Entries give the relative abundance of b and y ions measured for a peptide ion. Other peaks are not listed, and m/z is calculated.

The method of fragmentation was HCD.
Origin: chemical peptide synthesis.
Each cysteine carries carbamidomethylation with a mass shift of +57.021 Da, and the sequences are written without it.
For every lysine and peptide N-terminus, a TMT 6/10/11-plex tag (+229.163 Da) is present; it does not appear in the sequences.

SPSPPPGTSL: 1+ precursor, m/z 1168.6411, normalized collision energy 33
317.202 : 16 = b1
474.256 : 9 = y5
501.287 : 35 = b3
571.309 : 42 = y6
598.340 : 4 = b4
668.361 : 100 = y7
695.393 : 2 = b5
755.393 : 2 = y8
849.467 : 3 = b7
852.446 : 7 = y9
950.514 : 4 = b8
1037.547 : 3 = b9

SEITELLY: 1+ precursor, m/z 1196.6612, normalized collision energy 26
317.202 : 2 = b1
446.245 : 10 = b2
559.329 : 16 = b3
660.377 : 13 = b4
789.419 : 53 = b5
902.503 : 91 = b6
1015.587 : 100 = b7

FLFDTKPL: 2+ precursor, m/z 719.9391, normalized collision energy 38
229.155 : 17 = y2
377.239 : 94 = b1
490.323 : 55 = b2
586.413 : 19 = y3
605.865 : 100 = b6²⁺
637.391 : 26 = b3
654.392 : 8 = b7²⁺
687.460 : 67 = y4
752.418 : 98 = b4
802.487 : 20 = y5
853.466 : 19 = b5
949.556 : 26 = y6
1062.640 : 21 = y7
1210.724 : 8 = b6

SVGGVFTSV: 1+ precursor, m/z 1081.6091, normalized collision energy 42
205.118 : 4 = y2
317.202 : 100 = b1
416.271 : 27 = b2
473.292 : 47 = b3
530.314 : 99 = b4
629.382 : 27 = b5
776.450 : 6 = b6

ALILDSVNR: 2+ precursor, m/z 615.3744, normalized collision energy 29
175.119 : 16 = y1
301.207 : 14 = b1
414.291 : 15 = b2
475.262 : 100 = y4
527.375 : 15 = b3
590.289 : 5 = y5
640.460 : 7 = b4
703.373 : 11 = y6
755.486 : 82 = b5
816.457 : 12 = y7
842.518 : 10 = b6
929.541 : 12 = y8
941.587 : 7 = b7
1055.630 : 11 = b8

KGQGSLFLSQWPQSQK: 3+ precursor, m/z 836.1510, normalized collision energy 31
376.276 : 9 = y1
408.742 : 28 = y5²⁺
458.784 : 5 = b5²⁺
501.782 : 10 = y6²⁺
504.334 : 6 = y2
515.326 : 13 = b6²⁺
587.428 : 2 = b1
588.861 : 30 = b7²⁺
591.366 : 18 = y3
645.403 : 30 = b8²⁺
688.919 : 22 = b9²⁺
719.425 : 7 = y4
752.948 : 55 = b10²⁺
772.508 : 1 = b3
816.478 : 100 = y5
845.988 : 27 = b11²⁺
916.562 : 2 = b5
958.543 : 1 = b13²⁺
1002.557 : 18 = y6
1029.646 : 4 = b6
1130.616 : 4 = y7
1176.714 : 9 = b7
1217.648 : 9 = y8
1289.798 : 5 = b8
1330.732 : 2 = y9
1376.830 : 4 = b9
1504.889 : 7 = b10
1690.968 : 4 = b11

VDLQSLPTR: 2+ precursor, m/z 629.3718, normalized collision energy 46
175.119 : 54 = y1
276.167 : 3 = y2
329.239 : 21 = b1
373.219 : 27 = y3
444.266 : 100 = b2
486.303 : 8 = y4
557.350 : 37 = b3
573.336 : 7 = y5
685.408 : 42 = b4
701.394 : 4 = y6
772.440 : 22 = b5
814.478 : 27 = y7
885.524 : 2 = b6
929.505 : 6 = y8